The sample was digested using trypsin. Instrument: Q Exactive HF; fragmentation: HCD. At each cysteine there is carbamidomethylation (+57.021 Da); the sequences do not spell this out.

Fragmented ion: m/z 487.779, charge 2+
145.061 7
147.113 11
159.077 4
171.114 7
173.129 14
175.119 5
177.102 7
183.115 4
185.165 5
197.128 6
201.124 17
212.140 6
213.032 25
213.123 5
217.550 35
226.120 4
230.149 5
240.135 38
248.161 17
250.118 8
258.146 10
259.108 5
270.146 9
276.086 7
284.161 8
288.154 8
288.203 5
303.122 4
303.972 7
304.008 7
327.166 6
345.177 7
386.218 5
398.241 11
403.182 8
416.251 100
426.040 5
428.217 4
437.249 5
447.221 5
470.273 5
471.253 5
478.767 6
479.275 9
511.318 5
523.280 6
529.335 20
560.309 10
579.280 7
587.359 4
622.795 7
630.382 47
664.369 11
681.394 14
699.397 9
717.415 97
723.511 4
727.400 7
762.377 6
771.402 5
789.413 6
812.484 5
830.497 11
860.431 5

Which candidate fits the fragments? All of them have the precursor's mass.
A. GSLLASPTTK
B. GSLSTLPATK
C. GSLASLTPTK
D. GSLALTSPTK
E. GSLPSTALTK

Option B. Matched b and y ions: 7 for A, 11 for B, 7 for C, 7 for D and 7 for E.

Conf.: very high
Peak labels:
m/z 147.113: y1 +K
m/z 248.161: y2 +T
m/z 416.251: y4 +PA
m/z 529.335: y5 +L
m/z 630.382: y6 +T
m/z 717.415: y7 +S
m/z 830.497: y8 +L
m/z 145.061: b2 +GS
m/z 258.146: b3 +L
m/z 345.177: b4 +S
m/z 727.400: b8
m/z 398.241: y4-H2O
m/z 812.484: y8-H2O
m/z 240.135: b3-H2O
m/z 327.166: b4-H2O
m/z 428.217: b5-H2O
m/z 230.149: a3
m/z 173.129: SL-CO internal
m/z 183.115: SL-H2O internal
m/z 201.124: SL internal
m/z 270.146: PAT internal
m/z 288.154: SLS internal